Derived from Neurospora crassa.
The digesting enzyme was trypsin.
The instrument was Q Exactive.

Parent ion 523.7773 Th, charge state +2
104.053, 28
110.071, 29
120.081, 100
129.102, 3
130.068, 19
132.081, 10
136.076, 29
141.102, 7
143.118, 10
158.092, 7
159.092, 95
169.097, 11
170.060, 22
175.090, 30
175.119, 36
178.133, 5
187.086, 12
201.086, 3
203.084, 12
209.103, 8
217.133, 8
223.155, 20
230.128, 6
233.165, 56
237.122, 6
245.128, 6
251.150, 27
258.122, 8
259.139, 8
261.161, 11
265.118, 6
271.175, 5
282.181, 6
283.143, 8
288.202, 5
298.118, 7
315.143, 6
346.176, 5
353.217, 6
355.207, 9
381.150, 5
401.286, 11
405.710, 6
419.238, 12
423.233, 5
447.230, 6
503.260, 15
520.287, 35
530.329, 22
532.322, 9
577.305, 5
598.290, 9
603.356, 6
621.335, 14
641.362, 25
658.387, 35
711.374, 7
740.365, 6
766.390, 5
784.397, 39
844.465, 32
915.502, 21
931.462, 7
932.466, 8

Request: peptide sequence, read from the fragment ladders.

The precursor's neutral mass is 1045.540 Da, given m/z 523.7773 and charge 2+.

y ladder (C-terminus first), start = water + proton (19.018):
y1 175.119: +156.101 = R
y2 288.202: +113.083 = L/I
y3 401.286: +113.084 = L/I
y4 530.329: +129.043 = E
y5 658.387: +128.058 = Q
y6 844.465: +186.078 = W
y7 915.502: +71.037 = A
What is left from the last y ion to MH+: 131.05 = M

The peptide in the match is MAWQEIIR, at 1045.538 Da by calculation. The steps do not tell L from I, so the letters chosen there are not shown by the ladders.

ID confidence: 99%
Labelled peaks: 159.092 imm W, 175.119 y1, 658.387 y5, 844.465 y6, 175.090 a2, 104.053 imm M, 641.362 y5-NH3, 530.329 y4, 915.502 y7, 203.084 b2, 401.286 y3, 158.092 y1-NH3, 288.202 y2, 271.175 y2-NH3